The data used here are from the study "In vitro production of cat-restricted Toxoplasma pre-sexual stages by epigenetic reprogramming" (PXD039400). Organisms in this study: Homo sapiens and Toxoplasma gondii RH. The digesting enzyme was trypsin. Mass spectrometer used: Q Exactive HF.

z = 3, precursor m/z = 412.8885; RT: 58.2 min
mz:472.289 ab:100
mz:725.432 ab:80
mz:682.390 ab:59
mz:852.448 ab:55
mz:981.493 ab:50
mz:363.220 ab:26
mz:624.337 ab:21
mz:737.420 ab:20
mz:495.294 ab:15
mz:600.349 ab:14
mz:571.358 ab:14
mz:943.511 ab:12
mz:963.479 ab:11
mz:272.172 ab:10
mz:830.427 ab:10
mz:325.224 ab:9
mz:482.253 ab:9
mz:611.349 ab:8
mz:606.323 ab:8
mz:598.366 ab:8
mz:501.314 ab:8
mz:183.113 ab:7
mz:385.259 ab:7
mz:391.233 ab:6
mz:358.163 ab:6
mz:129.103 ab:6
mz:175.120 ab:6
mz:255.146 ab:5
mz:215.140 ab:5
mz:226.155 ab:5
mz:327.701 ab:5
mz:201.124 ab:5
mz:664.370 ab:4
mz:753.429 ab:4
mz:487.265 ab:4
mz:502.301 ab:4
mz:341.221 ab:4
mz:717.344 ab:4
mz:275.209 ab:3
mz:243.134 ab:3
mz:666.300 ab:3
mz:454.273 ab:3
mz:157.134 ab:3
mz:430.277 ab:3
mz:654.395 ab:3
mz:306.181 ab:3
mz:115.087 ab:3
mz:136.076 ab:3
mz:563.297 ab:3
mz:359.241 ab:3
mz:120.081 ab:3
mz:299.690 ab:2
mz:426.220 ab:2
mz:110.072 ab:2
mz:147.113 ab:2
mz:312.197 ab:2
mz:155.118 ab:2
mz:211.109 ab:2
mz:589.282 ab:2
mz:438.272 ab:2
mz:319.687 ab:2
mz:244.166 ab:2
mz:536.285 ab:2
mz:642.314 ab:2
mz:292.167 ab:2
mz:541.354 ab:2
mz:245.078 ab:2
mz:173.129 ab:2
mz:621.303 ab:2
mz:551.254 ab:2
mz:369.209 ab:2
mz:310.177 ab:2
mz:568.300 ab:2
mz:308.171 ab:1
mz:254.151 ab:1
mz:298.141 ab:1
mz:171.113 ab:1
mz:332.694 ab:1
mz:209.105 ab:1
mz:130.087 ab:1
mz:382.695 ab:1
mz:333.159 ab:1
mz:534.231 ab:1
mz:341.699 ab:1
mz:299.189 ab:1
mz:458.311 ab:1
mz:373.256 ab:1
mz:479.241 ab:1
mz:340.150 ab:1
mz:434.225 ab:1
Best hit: AALEDLEGYKK
Estimated probability: 0.99
Lower-ranked matches: none close
Modified residues: none | Formula: C55H89N13O19 | Calculated mass: 1235.6398 Da | Error: +3.2 ppm | Protein's organism: Toxoplasma gondii
Matched peaks: {"115.087": "a2+", "129.103": "y1-H2O+", "130.087": "y1-NH3+", "136.076": "imm. Y", "147.113": "y1+", "275.209": "y2+", "340.150": "LED-H2O internal", "358.163": "LED internal", "438.272": "y3+", "495.294": "y4+", "606.323": "y5-H2O+", "624.337": "y5+", "737.420": "y6+", "852.448": "y7+", "963.479": "y8-H2O+", "981.493": "y8+"}
Likely interfering peptide: AHVLDAEEVVR, 3+, precursor 413.22. Ions: y1+ 175.120, b2+ 209.105, b3+ 308.171, y3+ 373.256, y4+ 502.301, b5+ 536.285